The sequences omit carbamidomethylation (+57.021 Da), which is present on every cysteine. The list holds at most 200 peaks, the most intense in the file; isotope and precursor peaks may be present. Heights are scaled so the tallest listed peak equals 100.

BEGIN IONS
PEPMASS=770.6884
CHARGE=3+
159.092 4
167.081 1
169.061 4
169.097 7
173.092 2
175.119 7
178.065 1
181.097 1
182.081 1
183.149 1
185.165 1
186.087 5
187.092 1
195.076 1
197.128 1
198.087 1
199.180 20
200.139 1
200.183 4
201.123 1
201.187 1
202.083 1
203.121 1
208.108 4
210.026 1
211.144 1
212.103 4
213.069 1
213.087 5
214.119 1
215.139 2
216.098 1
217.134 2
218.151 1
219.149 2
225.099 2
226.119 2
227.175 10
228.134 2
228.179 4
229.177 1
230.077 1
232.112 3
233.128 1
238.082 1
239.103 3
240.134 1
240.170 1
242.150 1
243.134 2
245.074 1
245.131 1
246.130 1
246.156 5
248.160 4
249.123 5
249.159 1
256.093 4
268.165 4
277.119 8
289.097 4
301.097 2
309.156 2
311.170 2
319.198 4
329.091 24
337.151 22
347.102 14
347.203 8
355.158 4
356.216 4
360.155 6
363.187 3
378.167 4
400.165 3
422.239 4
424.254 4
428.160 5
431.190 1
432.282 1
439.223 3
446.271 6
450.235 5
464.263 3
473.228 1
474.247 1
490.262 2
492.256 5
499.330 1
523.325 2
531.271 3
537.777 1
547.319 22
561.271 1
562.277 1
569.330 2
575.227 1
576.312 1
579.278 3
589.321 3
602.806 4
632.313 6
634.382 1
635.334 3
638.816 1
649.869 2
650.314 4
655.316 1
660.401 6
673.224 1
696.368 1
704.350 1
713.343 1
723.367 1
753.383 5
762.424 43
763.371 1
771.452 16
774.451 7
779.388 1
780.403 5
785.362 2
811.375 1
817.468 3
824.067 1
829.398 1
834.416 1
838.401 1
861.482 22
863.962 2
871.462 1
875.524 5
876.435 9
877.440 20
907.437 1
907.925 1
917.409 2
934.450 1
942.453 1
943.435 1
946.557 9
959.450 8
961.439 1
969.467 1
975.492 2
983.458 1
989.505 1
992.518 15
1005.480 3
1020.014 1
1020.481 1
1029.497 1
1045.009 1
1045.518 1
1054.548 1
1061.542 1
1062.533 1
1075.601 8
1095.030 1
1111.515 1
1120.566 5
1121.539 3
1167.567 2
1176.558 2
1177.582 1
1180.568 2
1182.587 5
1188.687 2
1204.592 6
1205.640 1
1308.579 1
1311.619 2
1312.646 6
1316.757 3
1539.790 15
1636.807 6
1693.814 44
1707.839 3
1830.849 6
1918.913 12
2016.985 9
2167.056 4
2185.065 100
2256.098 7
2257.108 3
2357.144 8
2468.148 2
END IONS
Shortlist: {"LIEAEDNMNCQMSNITVTAR": 0.99}
Mods: only the fixed ones
Chemical formula: C92H156N28O35S3
Calculated monoisotopic mass: 2309.0450 Da
Mass error: -0.7 ppm
Explained intensity: 17%
Backbone bonds with an ion: 13 of 19
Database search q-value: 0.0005
Protein's organism: Nematostella vectensis
Neutral mass: 2309.043 Da
Peak identities: 547.319 is y5, 861.482 is y8, 199.180 is a2, 992.518 is y9, 227.175 is b2, 347.203 is y3, 774.451 is y7, 175.119 is y1, 660.401 is y6, 446.271 is y4, 246.156 is y2, 1120.566 is y10, 200.183 is a2 M+1, 422.239 is y8-H2O++, 356.216 is b3, 785.362 is b7, 975.492 is y9-NH3, 811.375 is y14-H2O++, 201.187 is a2 M+2

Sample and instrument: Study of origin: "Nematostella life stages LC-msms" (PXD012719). organism=Nematostella vectensis. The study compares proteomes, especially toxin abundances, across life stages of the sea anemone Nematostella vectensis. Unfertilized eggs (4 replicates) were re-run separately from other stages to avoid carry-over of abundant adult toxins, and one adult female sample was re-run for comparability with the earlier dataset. Digestion enzyme: trypsin. MS used: Q Exactive. Where isotope peaks gave a fragment's charge, it was converted to its singly charged m/z.